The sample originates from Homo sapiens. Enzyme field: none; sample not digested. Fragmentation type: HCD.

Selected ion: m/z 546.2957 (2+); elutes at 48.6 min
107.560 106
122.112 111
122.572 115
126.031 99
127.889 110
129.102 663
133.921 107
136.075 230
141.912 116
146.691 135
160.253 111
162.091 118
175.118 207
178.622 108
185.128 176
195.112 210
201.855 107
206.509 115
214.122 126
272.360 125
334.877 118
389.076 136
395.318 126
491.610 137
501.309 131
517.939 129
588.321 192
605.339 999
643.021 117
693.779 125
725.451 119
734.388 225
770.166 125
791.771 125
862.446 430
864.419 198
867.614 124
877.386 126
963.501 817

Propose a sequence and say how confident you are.
KTQEPFSVR - 99%

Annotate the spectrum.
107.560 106 unassigned
122.112 111 unassigned
122.572 115 unassigned
126.031 99 unassigned
127.889 110 unassigned
129.102 663 unassigned
133.921 107 unassigned
136.075 230 unassigned
141.912 116 unassigned
146.691 135 unassigned
160.253 111 unassigned
162.091 118 unassigned
175.118 207 y1
178.622 108 unassigned
185.128 176 unassigned
195.112 210 unassigned
201.855 107 unassigned
206.509 115 unassigned
214.122 126 unassigned
272.360 125 unassigned
334.877 118 unassigned
389.076 136 unassigned
395.318 126 unassigned
491.610 137 unassigned
501.309 131 unassigned
517.939 129 unassigned
588.321 192 y5-17
605.339 999 y5
643.021 117 unassigned
693.779 125 unassigned
725.451 119 unassigned
734.388 225 y6
770.166 125 unassigned
791.771 125 unassigned
862.446 430 y7
864.419 198 unassigned
867.614 124 unassigned
877.386 126 unassigned
963.501 817 y8

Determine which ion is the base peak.
m/z 605.339 represents y5, namely the last 5 residues (PFSVR), charge 1+.

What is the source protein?
mRNA-capping enzyme (RNGTT, O60942), residues 403 to 411.

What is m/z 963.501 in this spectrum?
The peak at m/z 963.501 is the ion y8, which here means the last 8 residues (TQEPFSVR), charge 1+.